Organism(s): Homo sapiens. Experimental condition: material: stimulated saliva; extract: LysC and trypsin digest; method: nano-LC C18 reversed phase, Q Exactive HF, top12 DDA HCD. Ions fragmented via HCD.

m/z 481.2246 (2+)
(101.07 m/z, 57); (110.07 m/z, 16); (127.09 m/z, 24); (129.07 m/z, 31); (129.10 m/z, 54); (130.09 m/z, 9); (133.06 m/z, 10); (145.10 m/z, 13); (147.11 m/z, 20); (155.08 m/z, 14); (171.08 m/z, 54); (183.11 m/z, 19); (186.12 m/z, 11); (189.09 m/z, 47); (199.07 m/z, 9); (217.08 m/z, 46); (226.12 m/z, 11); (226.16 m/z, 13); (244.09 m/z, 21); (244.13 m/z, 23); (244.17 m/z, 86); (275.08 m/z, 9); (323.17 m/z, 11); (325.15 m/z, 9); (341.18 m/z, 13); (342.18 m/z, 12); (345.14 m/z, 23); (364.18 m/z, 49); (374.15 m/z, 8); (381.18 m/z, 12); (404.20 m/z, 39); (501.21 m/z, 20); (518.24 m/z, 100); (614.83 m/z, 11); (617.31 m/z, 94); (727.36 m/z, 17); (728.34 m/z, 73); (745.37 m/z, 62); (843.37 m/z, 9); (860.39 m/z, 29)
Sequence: TDQVNC[Carbamidomethyl]PK
Posterior probability: 99%
Mods: carbamidomethylation on C6
Chemical formula: C38H64N12O15S
Calculated mass: 960.4335 Da
Precursor error: +1.2 ppm
Cleavages seen: 7 of 7
Stretches of unproven order: none
Peak identities:
y(1)+ 147.11
y(2)+ 244.17
y(3)+ 404.20
y(4)+ 518.24
y(5)+ 617.31
y(6)+ 745.37
y(7)+ 860.39
b(2)+ 217.08
b(3)+ 345.14
y(1)-H2O+ 129.10
y(1)-NH3+ 130.09
y(2)-H2O+ 226.16
y(4)-NH3+ 501.21
y(6)-NH3+ 728.34
y(7)-NH3+ 843.37
b(2)-H2O+ 199.07
a(2)+ 189.09
int DQ 244.09
int NC[Carbamidomethyl] 275.08
int QVN 342.18
int VNC[Carbamidomethyl] 374.15
Imm-Q 101.07